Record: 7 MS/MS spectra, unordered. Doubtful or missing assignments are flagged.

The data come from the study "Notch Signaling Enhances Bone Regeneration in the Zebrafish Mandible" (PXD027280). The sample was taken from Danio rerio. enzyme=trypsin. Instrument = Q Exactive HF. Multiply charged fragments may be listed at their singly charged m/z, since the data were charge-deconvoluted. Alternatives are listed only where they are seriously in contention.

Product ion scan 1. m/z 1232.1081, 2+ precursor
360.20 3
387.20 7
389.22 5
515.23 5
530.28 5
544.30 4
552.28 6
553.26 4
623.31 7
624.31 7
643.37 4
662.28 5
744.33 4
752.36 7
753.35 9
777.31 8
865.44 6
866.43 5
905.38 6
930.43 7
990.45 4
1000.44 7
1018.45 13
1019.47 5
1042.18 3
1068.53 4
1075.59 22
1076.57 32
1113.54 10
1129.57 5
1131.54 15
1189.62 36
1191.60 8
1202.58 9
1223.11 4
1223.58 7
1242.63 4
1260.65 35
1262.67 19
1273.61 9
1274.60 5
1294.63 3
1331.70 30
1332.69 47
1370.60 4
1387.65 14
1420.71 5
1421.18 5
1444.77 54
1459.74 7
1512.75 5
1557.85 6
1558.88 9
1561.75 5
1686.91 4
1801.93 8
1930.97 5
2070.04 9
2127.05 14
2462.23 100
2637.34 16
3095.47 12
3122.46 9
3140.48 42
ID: M(ox)QGSLEDQIIAANPLLEAYGNAK at M+1, 90%
Ions assigned:
360.20 3 unassigned
387.20 7 unassigned
389.22 5 y4
515.23 5 b5-H2O
530.28 5 unassigned
544.30 4 unassigned
552.28 6 y5
553.26 4 unassigned
623.31 7 y6
624.31 7 unassigned
643.37 4 unassigned
662.28 5 b6
744.33 4 unassigned
752.36 7 y7
753.35 9 unassigned
777.31 8 b7
865.44 6 y8
866.43 5 unassigned
905.38 6 b8
930.43 7 unassigned
990.45 4 a9
1000.44 7 b9-H2O
1018.45 13 b9
1019.47 5 unassigned
1042.18 3 unassigned
1068.53 4 unassigned
1075.59 22 y10
1076.57 32 unassigned
1113.54 10 b10-H2O
1129.57 5 unassigned
1131.54 15 b10
1189.62 36 y11
1191.60 8 unassigned
1202.58 9 b11
1223.11 4 parent-NH3++
1223.58 7 unassigned
1242.63 4 y12-H2O
1260.65 35 y12
1262.67 19 unassigned
1273.61 9 b12
1274.60 5 unassigned
1294.63 3 unassigned
1331.70 30 y13
1332.69 47 unassigned
1370.60 4 unassigned
1387.65 14 b13
1420.71 5 b14-CH4SO
1421.18 5 unassigned
1444.77 54 y14
1459.74 7 unassigned
1512.75 5 unassigned
1557.85 6 y15
1558.88 9 unassigned
1561.75 5 unassigned
1686.91 4 unassigned
1801.93 8 unassigned
1930.97 5 unassigned
2070.04 9 unassigned
2127.05 14 unassigned
2462.23 100 parent
2637.34 16 unassigned
3095.47 12 unassigned
3122.46 9 unassigned
3140.48 42 unassigned

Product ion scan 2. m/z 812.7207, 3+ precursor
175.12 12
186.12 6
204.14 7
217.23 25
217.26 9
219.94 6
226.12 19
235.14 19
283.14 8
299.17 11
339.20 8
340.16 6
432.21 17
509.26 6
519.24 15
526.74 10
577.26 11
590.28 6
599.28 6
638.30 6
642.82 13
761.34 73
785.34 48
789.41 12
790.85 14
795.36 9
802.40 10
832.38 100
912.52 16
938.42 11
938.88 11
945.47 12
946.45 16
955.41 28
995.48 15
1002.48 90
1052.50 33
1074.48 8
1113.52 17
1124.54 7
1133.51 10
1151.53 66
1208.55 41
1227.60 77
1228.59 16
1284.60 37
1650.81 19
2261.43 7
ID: no peptide assigned

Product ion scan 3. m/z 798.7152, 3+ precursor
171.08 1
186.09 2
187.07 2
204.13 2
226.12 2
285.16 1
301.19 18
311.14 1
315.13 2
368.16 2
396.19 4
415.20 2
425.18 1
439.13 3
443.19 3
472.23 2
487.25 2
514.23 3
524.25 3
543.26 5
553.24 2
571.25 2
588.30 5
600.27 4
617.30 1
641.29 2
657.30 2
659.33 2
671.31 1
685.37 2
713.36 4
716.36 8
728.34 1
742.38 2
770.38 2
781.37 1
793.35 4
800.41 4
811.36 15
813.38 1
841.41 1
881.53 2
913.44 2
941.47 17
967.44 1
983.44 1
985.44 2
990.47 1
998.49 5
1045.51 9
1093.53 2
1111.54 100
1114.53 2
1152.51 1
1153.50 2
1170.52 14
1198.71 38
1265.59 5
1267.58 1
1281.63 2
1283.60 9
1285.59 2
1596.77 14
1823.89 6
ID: GEQGAAGPP(ox)GFQGLP(ox)GPQGATGEPGK, 70%
Ions assigned:
171.08 1 int P(ox)G
186.09 2 int QG
187.07 2 b2
204.13 2 y2
226.12 2 int PQ
285.16 1 unassigned
301.19 18 y3
311.14 1 unassigned
315.13 2 b3
368.16 2 unassigned
396.19 4 int P(ox)GPQ
415.20 2 a5
425.18 1 b5-H2O
439.13 3 unassigned
443.19 3 b5
472.23 2 unassigned
487.25 2 y5
514.23 3 b6
524.25 3 int P(ox)GPQGA
543.26 5 a7
553.24 2 b7-H2O
571.25 2 b7
588.30 5 y6
600.27 4 int PP(ox)GFQG
617.30 1 unassigned
641.29 2 unassigned
657.30 2 unassigned
659.33 2 y7
671.31 1 unassigned
685.37 2 unassigned
713.36 4 unassigned
716.36 8 y8
728.34 1 unassigned
742.38 2 unassigned
770.38 2 y16-NH3++
781.37 1 unassigned
793.35 4 unassigned
800.41 4 unassigned
811.36 15 unassigned
813.38 1 unassigned
841.41 1 unassigned
881.53 2 unassigned
913.44 2 unassigned
941.47 17 y10
967.44 1 b11-H2O
983.44 1 unassigned
985.44 2 b11
990.47 1 unassigned
998.49 5 y11
1045.51 9 unassigned
1093.53 2 y12-H2O
1111.54 100 y12
1114.53 2 unassigned
1152.51 1 b13-H2O
1153.50 2 b13-NH3
1170.52 14 b13
1198.71 38 unassigned
1265.59 5 b14-H2O
1267.58 1 unassigned
1281.63 2 unassigned
1283.60 9 b14
1285.59 2 unassigned
1596.77 14 y17-NH3
1823.89 6 y19

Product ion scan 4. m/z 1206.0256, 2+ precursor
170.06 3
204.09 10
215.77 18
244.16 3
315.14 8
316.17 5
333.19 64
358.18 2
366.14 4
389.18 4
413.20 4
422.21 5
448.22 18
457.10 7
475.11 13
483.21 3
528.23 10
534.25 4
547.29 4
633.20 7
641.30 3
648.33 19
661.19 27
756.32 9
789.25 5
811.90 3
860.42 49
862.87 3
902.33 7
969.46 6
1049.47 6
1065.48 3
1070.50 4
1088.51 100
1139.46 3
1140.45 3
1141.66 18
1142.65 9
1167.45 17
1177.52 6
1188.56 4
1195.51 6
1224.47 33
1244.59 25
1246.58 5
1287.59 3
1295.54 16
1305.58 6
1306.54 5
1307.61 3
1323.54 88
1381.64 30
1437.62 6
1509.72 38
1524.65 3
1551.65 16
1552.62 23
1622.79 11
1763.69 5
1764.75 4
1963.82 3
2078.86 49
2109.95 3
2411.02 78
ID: C(pyrocam)DSEWQLGAHGVPMPDTVDWK, 70%
Ions assigned:
170.06 3 unassigned
204.09 10 unassigned
215.77 18 unassigned
244.16 3 unassigned
315.14 8 int WQ
316.17 5 y2-NH3
333.19 64 y2
358.18 2 unassigned
366.14 4 unassigned
389.18 4 unassigned
413.20 4 int PDTV
422.21 5 unassigned
448.22 18 y3
457.10 7 b4-H2O
475.11 13 b4
483.21 3 unassigned
528.23 10 int PDTVD
534.25 4 unassigned
547.29 4 y4
633.20 7 a5
641.30 3 int PMPDTV
648.33 19 y5
661.19 27 b5
756.32 9 unassigned
789.25 5 b6
811.90 3 y15++
860.42 49 y7
862.87 3 unassigned
902.33 7 b7
969.46 6 unassigned
1049.47 6 unassigned
1065.48 3 unassigned
1070.50 4 y9-H2O
1088.51 100 y9
1139.46 3 unassigned
1140.45 3 unassigned
1141.66 18 unassigned
1142.65 9 unassigned
1167.45 17 b10
1177.52 6 unassigned
1188.56 4 unassigned
1195.51 6 unassigned
1224.47 33 b11
1244.59 25 y11
1246.58 5 unassigned
1287.59 3 unassigned
1295.54 16 a12
1305.58 6 unassigned
1306.54 5 unassigned
1307.61 3 unassigned
1323.54 88 b12
1381.64 30 y12
1437.62 6 unassigned
1509.72 38 y14
1524.65 3 unassigned
1551.65 16 b14
1552.62 23 unassigned
1622.79 11 y15
1763.69 5 b16
1764.75 4 unassigned
1963.82 3 b18
2078.86 49 b19
2109.95 3 unassigned
2411.02 78 unassigned

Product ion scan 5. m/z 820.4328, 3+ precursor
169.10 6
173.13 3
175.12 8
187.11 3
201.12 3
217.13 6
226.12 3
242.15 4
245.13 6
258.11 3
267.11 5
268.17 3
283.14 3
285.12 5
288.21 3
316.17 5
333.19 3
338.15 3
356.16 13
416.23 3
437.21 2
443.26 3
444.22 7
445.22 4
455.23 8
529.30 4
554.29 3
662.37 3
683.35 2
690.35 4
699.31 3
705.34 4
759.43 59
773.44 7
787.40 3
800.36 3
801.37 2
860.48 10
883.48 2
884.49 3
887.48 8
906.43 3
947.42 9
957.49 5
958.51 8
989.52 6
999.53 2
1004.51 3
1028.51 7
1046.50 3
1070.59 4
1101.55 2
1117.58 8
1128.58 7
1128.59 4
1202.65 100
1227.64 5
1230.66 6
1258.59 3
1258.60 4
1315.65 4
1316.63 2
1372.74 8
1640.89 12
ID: (carb)-GSPAVVEQYLGIPFAQPPVGPHR, 80%
Ions assigned:
169.10 6 int PA
173.13 3 unassigned
175.12 8 y1
187.11 3 unassigned
201.12 3 unassigned
217.13 6 int PF-CO
226.12 3 int QP
242.15 4 unassigned
245.13 6 int PF
258.11 3 int EQ
267.11 5 b3-H2O
268.17 3 int PAV
283.14 3 unassigned
285.12 5 b3
288.21 3 unassigned
316.17 5 int PFA
333.19 3 unassigned
338.15 3 b4-H2O
356.16 13 b4
416.23 3 unassigned
437.21 2 b5-H2O
443.26 3 unassigned
444.22 7 int PFAQ
445.22 4 unassigned
455.23 8 b5
529.30 4 unassigned
554.29 3 b6
662.37 3 y6
683.35 2 unassigned
690.35 4 unassigned
699.31 3 unassigned
705.34 4 unassigned
759.43 59 y7
773.44 7 unassigned
787.40 3 unassigned
800.36 3 unassigned
801.37 2 unassigned
860.48 10 unassigned
883.48 2 unassigned
884.49 3 unassigned
887.48 8 y8
906.43 3 unassigned
947.42 9 unassigned
957.49 5 unassigned
958.51 8 unassigned
989.52 6 unassigned
999.53 2 unassigned
1004.51 3 unassigned
1028.51 7 unassigned
1046.50 3 unassigned
1070.59 4 unassigned
1101.55 2 unassigned
1117.58 8 unassigned
1128.58 7 unassigned
1128.59 4 unassigned
1202.65 100 y11
1227.64 5 unassigned
1230.66 6 unassigned
1258.59 3 unassigned
1258.60 4 unassigned
1315.65 4 unassigned
1316.63 2 unassigned
1372.74 8 y13
1640.89 12 unassigned

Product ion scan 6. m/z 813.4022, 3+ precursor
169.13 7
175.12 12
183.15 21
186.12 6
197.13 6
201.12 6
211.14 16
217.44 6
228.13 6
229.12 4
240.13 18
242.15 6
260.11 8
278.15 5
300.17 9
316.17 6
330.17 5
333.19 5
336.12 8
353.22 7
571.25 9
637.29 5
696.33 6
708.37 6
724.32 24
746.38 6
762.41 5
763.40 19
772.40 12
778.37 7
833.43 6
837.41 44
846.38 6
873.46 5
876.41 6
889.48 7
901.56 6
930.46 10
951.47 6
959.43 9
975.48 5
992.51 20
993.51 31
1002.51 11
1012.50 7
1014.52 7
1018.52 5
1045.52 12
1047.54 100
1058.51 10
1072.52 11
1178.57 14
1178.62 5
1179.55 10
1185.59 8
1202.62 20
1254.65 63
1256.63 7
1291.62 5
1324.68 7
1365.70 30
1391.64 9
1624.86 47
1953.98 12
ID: DGYIQNWN(deam)QLGVPILSSSNSSR at M+2, 35% / DGYIQN(deam)WNQLGVPILSSSNSSR at M+2, 30% / DGYIQNWNQ(deam)LGVPILSSSNSSR at M+2, 10% / DGYIQNWNQLGVPILSSSNSSR at M+3, 10%
Ions assigned under the best match:
169.13 7 unassigned
175.12 12 y1
183.15 21 unassigned
186.12 6 unassigned
197.13 6 unassigned
201.12 6 unassigned
211.14 16 unassigned
217.44 6 unassigned
228.13 6 unassigned
229.12 4 unassigned
240.13 18 unassigned
242.15 6 unassigned
260.11 8 unassigned
278.15 5 unassigned
300.17 9 unassigned
316.17 6 unassigned
330.17 5 unassigned
333.19 5 unassigned
336.12 8 b3
353.22 7 unassigned
571.25 9 unassigned
637.29 5 y6
696.33 6 unassigned
708.37 6 unassigned
724.32 24 y7
746.38 6 unassigned
762.41 5 unassigned
763.40 19 unassigned
772.40 12 unassigned
778.37 7 unassigned
833.43 6 unassigned
837.41 44 y8
846.38 6 unassigned
873.46 5 unassigned
876.41 6 unassigned
889.48 7 unassigned
901.56 6 unassigned
930.46 10 y17++
951.47 6 unassigned
959.43 9 unassigned
975.48 5 unassigned
992.51 20 unassigned
993.51 31 unassigned
1002.51 11 unassigned
1012.50 7 unassigned
1014.52 7 unassigned
1018.52 5 unassigned
1045.52 12 unassigned
1047.54 100 y10
1058.51 10 unassigned
1072.52 11 unassigned
1178.57 14 unassigned
1178.62 5 unassigned
1179.55 10 unassigned
1185.59 8 unassigned
1202.62 20 unassigned
1254.65 63 unassigned
1256.63 7 unassigned
1291.62 5 unassigned
1324.68 7 unassigned
1365.70 30 unassigned
1391.64 9 unassigned
1624.86 47 unassigned
1953.98 12 unassigned

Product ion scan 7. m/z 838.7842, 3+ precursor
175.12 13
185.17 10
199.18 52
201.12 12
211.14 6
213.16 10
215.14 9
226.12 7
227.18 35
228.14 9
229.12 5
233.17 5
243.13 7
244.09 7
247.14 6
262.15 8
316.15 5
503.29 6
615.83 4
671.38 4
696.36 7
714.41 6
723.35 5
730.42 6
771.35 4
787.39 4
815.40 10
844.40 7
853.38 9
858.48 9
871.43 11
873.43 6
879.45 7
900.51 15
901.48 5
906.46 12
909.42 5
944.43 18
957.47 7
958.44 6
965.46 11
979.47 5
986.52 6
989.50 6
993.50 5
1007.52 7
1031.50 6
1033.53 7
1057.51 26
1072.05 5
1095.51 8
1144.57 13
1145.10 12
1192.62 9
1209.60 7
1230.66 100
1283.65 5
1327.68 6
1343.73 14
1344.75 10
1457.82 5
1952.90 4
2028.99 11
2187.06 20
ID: LLVDAMNYHLLPFQQNILQSR at M+1, 98%
Ions assigned:
175.12 13 y1
185.17 10 int LV-CO
199.18 52 a2
201.12 12 unassigned
211.14 6 int LP
213.16 10 int LV
215.14 9 unassigned
226.12 7 unassigned
227.18 35 b2
228.14 9 int NI
229.12 5 unassigned
233.17 5 unassigned
243.13 7 unassigned
244.09 7 unassigned
247.14 6 unassigned
262.15 8 y2
316.15 5 unassigned
503.29 6 y4
615.83 4 y10++
671.38 4 unassigned
696.36 7 unassigned
714.41 6 unassigned
723.35 5 unassigned
730.42 6 y6
771.35 4 unassigned
787.39 4 unassigned
815.40 10 unassigned
844.40 7 unassigned
853.38 9 unassigned
858.48 9 y7
871.43 11 unassigned
873.43 6 unassigned
879.45 7 unassigned
900.51 15 unassigned
901.48 5 unassigned
906.46 12 unassigned
909.42 5 unassigned
944.43 18 unassigned
957.47 7 unassigned
958.44 6 unassigned
965.46 11 unassigned
979.47 5 unassigned
986.52 6 unassigned
989.50 6 unassigned
993.50 5 unassigned
1007.52 7 unassigned
1031.50 6 unassigned
1033.53 7 unassigned
1057.51 26 b9
1072.05 5 unassigned
1095.51 8 unassigned
1144.57 13 unassigned
1145.10 12 unassigned
1192.62 9 unassigned
1209.60 7 unassigned
1230.66 100 y10
1283.65 5 unassigned
1327.68 6 unassigned
1343.73 14 y11
1344.75 10 unassigned
1457.82 5 unassigned
1952.90 4 unassigned
2028.99 11 unassigned
2187.06 20 unassigned